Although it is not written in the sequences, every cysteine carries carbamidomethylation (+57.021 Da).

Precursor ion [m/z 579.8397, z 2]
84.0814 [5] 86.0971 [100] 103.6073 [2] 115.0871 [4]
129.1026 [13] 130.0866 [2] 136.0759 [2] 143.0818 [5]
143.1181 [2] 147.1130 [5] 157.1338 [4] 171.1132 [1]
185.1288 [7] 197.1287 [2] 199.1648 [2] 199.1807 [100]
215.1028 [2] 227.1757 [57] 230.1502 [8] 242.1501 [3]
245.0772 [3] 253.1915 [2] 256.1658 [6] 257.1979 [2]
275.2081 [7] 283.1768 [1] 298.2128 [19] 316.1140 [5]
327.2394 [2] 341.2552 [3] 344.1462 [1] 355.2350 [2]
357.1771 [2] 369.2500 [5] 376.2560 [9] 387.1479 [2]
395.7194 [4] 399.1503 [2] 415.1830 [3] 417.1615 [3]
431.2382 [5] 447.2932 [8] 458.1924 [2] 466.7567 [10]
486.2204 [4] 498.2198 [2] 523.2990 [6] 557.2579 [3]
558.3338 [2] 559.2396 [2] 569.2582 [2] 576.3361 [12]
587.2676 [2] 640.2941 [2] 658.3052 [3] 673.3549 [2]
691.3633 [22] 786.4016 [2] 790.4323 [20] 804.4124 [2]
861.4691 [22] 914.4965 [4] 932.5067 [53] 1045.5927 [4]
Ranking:
1) LLAAVDEATKK | 0.99
Modified residues: none | Elemental formula: C51H91N13O17 | Theoretical neutral mass: 1157.6656 Da | Backbone bonds with an ion: 10 of 10 | Source protein: Apolipoprotein A-I (APOA1, A0A452S0P0) | Residues: 252-262 | Measured neutral mass: 1157.665 Da | Specificity: one end was not made by the enzyme | Stretches of unproven order: none
Fragment matches: {"84.0814": "immonium K-NH3", "86.0971": "immonium L/I", "115.0871": "internal-AA-CO", "129.1026": "y1-H2O", "130.0866": "y1-NH3", "143.0818": "internal-AA", "143.1181": "internal-AV-CO", "147.1130": "y1", "157.1338": "internal-LA-CO", "171.1132": "internal-AV", "185.1288": "internal-LA", "199.1807": "a2", "215.1028": "internal-VD", "227.1757": "b2", "230.1502": "internal-TK", "242.1501": "internal-AAV", "245.0772": "internal-DE", "256.1658": "internal-LAA", "257.1979": "y2-H2O", "275.2081": "y2", "298.2128": "b3", "316.1140": "internal-DEA", "341.2552": "a4", "344.1462": "internal-VDE", "355.2350": "internal-LAAV", "357.1771": "internal-AAVD", "369.2500": "b4", "376.2560": "y3", "395.7194": "y7++", "415.1830": "internal-AVDE", "417.1615": "internal-DEAT", "431.2382": "y8++", "447.2932": "y4", "466.7567": "y9++", "523.2990": "y10++", "576.3361": "y5", "673.3549": "y6-H2O", "691.3633": "y6", "790.4323": "y7", "861.4691": "y8", "914.4965": "y9-H2O", "932.5067": "y9", "1045.5927": "y10"}

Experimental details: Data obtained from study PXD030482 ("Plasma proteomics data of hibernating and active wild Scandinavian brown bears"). Source organism: Ursus arctos arctos. Conditions of this sample: material: blood plasma (EDTA); extract: 50K MWCO filter permeate. Digestion was done with trypsin. MS/MS on Q Exactive HF, fragmentation by HCD.